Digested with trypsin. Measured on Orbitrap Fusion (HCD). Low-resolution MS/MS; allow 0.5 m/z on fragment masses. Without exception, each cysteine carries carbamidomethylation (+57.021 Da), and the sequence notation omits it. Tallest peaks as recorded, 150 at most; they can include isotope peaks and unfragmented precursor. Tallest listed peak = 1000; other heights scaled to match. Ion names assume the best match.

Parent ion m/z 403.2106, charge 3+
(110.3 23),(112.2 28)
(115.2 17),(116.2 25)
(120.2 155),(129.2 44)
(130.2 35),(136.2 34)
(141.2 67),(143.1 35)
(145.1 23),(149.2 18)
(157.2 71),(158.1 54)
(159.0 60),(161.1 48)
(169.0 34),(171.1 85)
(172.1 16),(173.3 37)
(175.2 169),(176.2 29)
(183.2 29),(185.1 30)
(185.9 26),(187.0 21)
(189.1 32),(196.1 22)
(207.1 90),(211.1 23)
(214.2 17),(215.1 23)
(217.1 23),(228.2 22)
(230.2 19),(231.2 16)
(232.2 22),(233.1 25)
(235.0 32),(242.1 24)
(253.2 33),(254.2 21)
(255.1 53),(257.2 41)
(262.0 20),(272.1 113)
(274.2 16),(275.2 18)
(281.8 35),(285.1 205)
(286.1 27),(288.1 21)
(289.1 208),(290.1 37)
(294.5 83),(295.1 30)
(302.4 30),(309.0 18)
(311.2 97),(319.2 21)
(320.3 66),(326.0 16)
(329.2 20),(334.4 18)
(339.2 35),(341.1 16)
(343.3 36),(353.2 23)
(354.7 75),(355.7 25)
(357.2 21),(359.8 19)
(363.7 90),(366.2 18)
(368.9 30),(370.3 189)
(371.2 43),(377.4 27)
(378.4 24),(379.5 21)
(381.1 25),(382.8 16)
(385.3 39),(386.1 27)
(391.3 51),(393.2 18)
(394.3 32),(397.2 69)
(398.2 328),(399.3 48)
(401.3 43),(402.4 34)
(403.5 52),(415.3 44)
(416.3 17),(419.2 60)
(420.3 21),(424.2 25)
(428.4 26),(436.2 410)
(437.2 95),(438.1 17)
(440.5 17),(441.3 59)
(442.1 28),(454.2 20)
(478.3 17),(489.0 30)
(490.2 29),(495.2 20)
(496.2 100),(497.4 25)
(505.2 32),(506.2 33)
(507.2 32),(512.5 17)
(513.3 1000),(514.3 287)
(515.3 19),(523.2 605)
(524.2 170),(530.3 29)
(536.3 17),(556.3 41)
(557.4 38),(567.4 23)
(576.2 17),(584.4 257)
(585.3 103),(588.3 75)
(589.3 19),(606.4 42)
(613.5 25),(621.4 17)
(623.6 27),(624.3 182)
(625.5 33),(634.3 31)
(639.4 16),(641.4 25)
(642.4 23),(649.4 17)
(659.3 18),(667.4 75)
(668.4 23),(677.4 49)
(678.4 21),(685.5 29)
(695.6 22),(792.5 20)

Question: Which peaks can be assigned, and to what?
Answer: 120.2 [imm F], 175.2 [y1], 228.2 [b2], 272.1 [y2-17], 285.1 [b3], 289.1 [y2], 370.3 [a4], 398.2 [b4], 399.3 [b4 iso1], 436.2 [y3], 437.2 [y3 iso1], 496.2 [b5-17], 497.4 [b5-17 iso1], 513.3 [b5], 514.3 [b5 iso1], 523.2 [y4], 524.2 [y4 iso1], 584.4 [b6], 585.3 [b6 iso1], 624.3 [y5], 625.5 [y5 iso1]

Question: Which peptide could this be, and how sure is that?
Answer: RAGLDATSFNR
Match confidence: very high

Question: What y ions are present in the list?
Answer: y1, y2, y3, y4 and y5.